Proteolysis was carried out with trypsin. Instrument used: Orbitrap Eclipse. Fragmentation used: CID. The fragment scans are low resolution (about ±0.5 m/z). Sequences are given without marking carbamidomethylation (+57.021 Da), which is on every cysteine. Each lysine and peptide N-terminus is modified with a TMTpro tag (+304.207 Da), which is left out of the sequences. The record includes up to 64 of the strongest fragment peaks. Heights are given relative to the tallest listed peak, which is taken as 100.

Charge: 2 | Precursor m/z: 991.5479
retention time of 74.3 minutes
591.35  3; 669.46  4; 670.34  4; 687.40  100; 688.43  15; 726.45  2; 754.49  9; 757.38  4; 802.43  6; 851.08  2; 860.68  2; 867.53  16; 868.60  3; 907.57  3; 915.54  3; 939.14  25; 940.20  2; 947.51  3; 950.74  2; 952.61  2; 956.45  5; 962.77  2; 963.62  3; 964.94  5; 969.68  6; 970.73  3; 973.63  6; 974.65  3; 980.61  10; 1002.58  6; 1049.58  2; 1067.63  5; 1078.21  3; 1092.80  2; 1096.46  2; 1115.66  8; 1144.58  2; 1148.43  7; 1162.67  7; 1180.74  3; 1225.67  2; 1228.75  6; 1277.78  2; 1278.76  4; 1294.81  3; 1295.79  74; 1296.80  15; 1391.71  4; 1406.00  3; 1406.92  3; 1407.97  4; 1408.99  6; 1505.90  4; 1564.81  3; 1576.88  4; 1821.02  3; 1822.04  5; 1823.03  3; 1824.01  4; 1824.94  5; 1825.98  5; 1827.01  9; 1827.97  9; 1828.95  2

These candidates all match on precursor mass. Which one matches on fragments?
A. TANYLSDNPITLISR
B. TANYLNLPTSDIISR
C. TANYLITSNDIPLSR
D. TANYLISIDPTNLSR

Choose D, TANYLISIDPTNLSR.

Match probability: 99%
Peak assignments: 687.40 -> y6+, 1295.79 -> b9+, 867.53 -> b5+, 1296.80 -> b9+ 13C, 688.43 -> y6+ 13C, 980.61 -> b6+, 754.49 -> b4+, 1115.66 -> y10+, 1162.67 -> b8-H2O+, 1002.58 -> y9+, 1228.75 -> y11+, 802.43 -> y7+, 1067.63 -> b7+, 669.46 -> y6-H2O+, 1576.88 -> y14+, 1278.76 -> b9-NH3+, 1391.71 -> y12+, 1505.90 -> y13+, 591.35 -> b3+, 963.62 -> b6-NH3+, 1180.74 -> b8+, 915.54 -> y8+, 868.60 -> b5+ 13C, 1277.78 -> b9-H2O+, 952.61 -> a6+, 1049.58 -> b7-H2O+, 726.45 -> a4+